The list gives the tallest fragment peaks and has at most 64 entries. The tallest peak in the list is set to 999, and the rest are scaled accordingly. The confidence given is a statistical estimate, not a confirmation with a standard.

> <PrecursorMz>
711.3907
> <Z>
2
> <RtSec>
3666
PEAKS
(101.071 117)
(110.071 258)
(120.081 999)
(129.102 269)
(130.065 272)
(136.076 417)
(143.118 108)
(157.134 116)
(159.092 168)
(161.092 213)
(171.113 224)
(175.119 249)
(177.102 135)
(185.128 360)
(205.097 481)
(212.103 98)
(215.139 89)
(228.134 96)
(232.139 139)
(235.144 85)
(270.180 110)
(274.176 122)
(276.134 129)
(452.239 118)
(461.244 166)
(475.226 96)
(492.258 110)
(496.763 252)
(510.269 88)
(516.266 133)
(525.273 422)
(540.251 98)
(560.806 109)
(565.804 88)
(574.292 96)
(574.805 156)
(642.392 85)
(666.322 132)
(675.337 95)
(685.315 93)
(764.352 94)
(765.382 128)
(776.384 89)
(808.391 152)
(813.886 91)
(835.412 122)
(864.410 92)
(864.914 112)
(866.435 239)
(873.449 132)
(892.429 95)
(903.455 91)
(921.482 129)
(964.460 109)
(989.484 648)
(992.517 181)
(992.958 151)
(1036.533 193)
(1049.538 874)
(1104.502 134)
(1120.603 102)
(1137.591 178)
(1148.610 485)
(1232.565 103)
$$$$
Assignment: ITHSAPNSLAGVLAA [almost certain, 99%]
Modified residues: none
Chemical formula: C62H104N18O20
Error: -0.4 ppm
Protein's organism: Paracoccus denitrificans
Neutral mass: 1420.767 Da
Order not shown by the fragments: I1-T2, H3-A5, P6-S8
What each peak is: 110.071 imm(H) | 161.092 y2 | 215.139 b2 | 228.134 int AGV | 270.180 int GVL | 274.176 y3 | 452.239 b9-H2O++ | 461.244 b9++ | 492.258 b5-H2O | 496.763 b10++ | 510.269 b5 | 516.266 b11-H2O++ | 525.273 b11++ | 565.804 b12-H2O++ | 574.805 b12++ | 808.391 b8 | 921.482 b9 | 992.517 b10 | 1049.538 b11 | 1148.610 b12

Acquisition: The biological material was derived from Paracoccus denitrificans SD1. The study asks which enzymes let Paracoccus denitrificans grow on the PET monomer ethylene glycol. Label-free whole-cell proteomics compared cells grown on ethylene glycol with cells grown on glyoxylate, and also profiled laboratory-evolved strains grown on ethylene glycol. Sample conditions: material: cells. The enzyme used for digestion was trypsin. Instrument: Orbitrap Exploris 480 (fragmentation by HCD).